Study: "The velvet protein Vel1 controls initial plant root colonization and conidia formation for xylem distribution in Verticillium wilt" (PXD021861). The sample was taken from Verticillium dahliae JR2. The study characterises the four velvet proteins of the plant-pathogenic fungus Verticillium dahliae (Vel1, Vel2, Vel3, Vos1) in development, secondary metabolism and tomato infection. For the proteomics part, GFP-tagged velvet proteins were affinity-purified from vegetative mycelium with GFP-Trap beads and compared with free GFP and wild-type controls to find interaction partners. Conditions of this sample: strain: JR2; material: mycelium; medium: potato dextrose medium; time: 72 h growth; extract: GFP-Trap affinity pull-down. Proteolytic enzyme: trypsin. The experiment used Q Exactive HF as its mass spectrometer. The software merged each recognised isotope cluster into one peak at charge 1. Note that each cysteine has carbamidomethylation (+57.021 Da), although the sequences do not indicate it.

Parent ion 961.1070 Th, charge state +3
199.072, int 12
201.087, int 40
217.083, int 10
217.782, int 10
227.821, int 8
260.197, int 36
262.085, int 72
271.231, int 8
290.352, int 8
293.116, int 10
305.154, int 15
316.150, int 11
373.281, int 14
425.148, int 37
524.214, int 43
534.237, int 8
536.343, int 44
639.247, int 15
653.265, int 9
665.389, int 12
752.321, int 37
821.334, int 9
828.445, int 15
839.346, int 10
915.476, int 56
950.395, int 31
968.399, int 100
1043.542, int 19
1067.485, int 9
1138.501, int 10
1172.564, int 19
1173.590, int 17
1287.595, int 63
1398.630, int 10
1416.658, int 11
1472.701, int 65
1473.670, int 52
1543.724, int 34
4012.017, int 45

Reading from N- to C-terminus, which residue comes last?
It is lysine (K).

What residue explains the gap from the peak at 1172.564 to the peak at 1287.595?
The gap comes to 115.031. The residue that fits is aspartate (D), residue mass 115.027.

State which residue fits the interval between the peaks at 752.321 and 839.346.
That is a gap of 87.025, so it matches serine (S) (residue mass 87.032).

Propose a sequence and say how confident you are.
NM[Oxidation]YVDISEVAAEAGQDEQSYEYLLK 0.99

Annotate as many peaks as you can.
260.197 (y2 +LK), 373.281 (y3 +L), 536.343 (y4 +Y), 665.389 (y5 +E), 828.445 (y6 +Y), 915.476 (y7 +S), 1043.542 (y8 +Q), 1172.564 (y9 +E), 1287.595 (y10 +D), 1472.701 (y12 +GQ), 1543.724 (y13 +A), 262.085 (b2 +NM[Oxidation]), 425.148 (b3 +Y), 524.214 (b4 +V), 639.247 (b5 +D), 752.321 (b6 +I), 839.346 (b7 +S), 968.399 (b8 +E), 1067.485 (b9 +V), 1138.501 (b10 +A), 1398.630 (y11-NH3), 821.334 (b7-H2O), 950.395 (b8-H2O), 199.072 (int. SE-H2O), 201.087 (int. AE), 217.083 (int. SE), 316.150 (int. DIS)

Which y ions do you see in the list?
y2, y3, y4, y5, y6, y7, y8, y9, y10, y12 and y13.